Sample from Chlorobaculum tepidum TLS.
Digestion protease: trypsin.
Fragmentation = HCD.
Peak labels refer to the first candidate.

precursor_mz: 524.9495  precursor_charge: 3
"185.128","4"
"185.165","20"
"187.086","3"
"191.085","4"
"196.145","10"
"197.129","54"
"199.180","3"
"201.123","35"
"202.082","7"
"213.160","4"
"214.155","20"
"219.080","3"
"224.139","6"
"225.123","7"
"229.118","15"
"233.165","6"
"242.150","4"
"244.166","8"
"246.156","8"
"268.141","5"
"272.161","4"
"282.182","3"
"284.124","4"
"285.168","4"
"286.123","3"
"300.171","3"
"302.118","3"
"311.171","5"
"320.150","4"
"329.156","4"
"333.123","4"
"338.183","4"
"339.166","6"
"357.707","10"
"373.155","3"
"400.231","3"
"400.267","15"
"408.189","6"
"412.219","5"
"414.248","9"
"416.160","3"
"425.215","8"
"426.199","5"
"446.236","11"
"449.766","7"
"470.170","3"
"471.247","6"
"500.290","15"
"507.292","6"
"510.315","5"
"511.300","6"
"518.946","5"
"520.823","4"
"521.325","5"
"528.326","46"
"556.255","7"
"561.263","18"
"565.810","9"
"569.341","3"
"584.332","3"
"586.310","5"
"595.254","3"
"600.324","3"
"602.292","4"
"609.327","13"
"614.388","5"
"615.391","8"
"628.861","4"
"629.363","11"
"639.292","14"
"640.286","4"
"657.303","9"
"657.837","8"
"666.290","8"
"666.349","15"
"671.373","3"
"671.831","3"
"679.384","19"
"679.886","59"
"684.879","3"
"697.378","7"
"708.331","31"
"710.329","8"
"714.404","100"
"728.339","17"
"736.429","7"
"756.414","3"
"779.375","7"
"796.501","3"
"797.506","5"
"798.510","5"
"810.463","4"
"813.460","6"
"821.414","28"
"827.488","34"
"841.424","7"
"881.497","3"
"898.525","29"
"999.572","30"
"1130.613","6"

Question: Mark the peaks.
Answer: internal AL at 185.128, internal SM-CO at 191.085, internal NS at 202.082, a_2 at 214.155, internal SM at 219.080, b_2-H2O at 224.139, b_2-NH3 at 225.123, b_2 at 242.150, y_2 at 244.166, internal QR at 285.168, internal LW at 300.171, internal NSM at 333.123, b_3-H2O at 338.183, b_3-NH3 at 339.166, y_5 2+ at 357.707, y_3 at 400.267, y_6 2+ at 414.248, b_4-H2O at 425.215, b_4-NH3 at 426.199, y_7 2+ at 449.766, internal WQR at 471.247, y_8 2+ at 500.290, y_4-H2O at 510.315, y_4-NH3 at 511.300, precursor-H2O 3+ at 518.946, y_4 at 528.326, b_5-H2O at 556.255, y_9 2+ at 565.810, internal LWQR at 584.332, y_10-H2O 2+ at 600.324, y_10 2+ at 609.327, b_6-H2O at 657.303, y_11-NH3 2+ at 657.837, y_11 2+ at 666.349, y_5-NH3 at 697.378, y_5 at 714.404, b_7-H2O at 728.339, y_6-NH3 at 810.463, y_6 at 827.488, b_8-H2O at 841.424, y_7-NH3 at 881.497, y_7 at 898.525, y_8 at 999.572, y_9 at 1130.613

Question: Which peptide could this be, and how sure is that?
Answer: QINSMTALWQRPK
Posterior probability: 0.99
Apparently also in the isolation window: TGLLAWM[+15.9949]DK, charge 2, m/z 525.77; its peaks: b_3 at 272.161, y_4 at 595.254, y_5 at 666.290, y_6 at 779.375